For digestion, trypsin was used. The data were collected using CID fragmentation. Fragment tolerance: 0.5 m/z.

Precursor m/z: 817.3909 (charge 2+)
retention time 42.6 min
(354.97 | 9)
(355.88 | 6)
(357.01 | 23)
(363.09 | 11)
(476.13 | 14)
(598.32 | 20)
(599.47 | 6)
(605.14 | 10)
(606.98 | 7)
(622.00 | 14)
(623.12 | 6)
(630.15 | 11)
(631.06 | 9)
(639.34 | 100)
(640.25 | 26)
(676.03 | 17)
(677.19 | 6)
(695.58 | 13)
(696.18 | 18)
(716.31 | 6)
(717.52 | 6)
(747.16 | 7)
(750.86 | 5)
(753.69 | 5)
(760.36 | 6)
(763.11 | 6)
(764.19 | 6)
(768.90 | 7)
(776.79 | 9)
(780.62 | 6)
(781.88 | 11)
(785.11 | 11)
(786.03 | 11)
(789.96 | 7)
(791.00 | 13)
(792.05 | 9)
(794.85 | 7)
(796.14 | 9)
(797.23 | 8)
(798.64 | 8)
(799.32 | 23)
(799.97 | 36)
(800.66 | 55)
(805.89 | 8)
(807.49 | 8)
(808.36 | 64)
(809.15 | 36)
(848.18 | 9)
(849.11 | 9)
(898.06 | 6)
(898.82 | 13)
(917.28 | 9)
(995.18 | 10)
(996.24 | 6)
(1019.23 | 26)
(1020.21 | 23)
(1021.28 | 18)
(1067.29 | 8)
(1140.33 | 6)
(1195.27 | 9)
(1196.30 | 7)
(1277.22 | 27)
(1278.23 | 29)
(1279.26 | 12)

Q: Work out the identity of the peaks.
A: 363.09 (y3), 476.13 (y4), 605.14 (y5), 676.03 (y6), 747.16 (y7), 848.18 (y8), 995.18 (y9), 1277.22 (y12), 695.58 (y13^2+), 357.01 (b3), 786.03 (b7), 622.00 (b6-NH3), 1140.33 (b11-H2O), 639.34 (y12^2+ or b6), 808.36 (precursor-H2O^2+), 623.12 (b6-NH3 isotope), 677.19 (y6 isotope), 996.24 (y9 isotope)

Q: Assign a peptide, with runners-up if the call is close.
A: QDLPNAM(+15.99)TAAEITDK (confidence 99%)

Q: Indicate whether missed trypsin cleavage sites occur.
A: It has none.